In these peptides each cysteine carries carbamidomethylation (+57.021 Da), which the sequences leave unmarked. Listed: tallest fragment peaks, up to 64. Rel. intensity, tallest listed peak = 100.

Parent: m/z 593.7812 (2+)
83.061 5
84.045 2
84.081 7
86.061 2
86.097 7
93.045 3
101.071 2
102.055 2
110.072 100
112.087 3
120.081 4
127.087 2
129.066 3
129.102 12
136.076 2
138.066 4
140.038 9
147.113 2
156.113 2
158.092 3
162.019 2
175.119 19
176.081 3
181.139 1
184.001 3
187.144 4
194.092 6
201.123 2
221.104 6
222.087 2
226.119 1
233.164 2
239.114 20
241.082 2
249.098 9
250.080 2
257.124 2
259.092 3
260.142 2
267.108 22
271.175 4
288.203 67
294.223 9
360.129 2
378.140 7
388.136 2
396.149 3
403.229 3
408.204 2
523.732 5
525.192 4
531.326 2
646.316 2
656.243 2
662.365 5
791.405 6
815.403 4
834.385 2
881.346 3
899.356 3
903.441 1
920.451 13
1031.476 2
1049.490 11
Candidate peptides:
1. HEEEMKDLR - 0.99
PTMs: none
Elemental formula: C48H79N15O18S
Calculated mass: 1185.5448 Da
Backbone bonds with an ion: 8 of 8
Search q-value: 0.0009
Organism: Homo sapiens
Neutral mass: 1185.548 Da
Peptide ends: one end was not made by the enzyme
Order not shown by the fragments: none
Ion assignments:
- 84.045: E-18 immonium
- 84.081: K-17 immonium
- 86.097: L/I immonium
- 102.055: E immonium
- 110.072: H immonium
- 112.087: R-17 immonium
- 158.092: y1-17
- 175.119: y1
- 239.114: a2
- 241.082: int. EE-18
- 249.098: b2-18
- 259.092: int. EE
- 260.142: int. MK
- 267.108: b2
- 271.175: y2-17
- 288.203: y2
- 378.140: b3-18
- 388.136: int. EEE
- 396.149: b3
- 403.229: y3
- 525.192: b4
- 531.326: y4
- 662.365: y5
- 791.405: y6
- 881.346: b7-18
- 899.356: b7
- 920.451: y7
- 1031.476: y8-18
- 1049.490: y8

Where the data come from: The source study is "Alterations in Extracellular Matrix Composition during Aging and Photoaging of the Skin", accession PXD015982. The sample material stems from Homo sapiens. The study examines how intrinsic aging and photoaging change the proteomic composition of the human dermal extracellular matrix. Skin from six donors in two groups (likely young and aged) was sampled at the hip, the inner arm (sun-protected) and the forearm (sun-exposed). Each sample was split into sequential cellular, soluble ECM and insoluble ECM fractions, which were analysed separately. Peptides were produced with trypsin as the protease. MS used: LTQ Orbitrap Velos.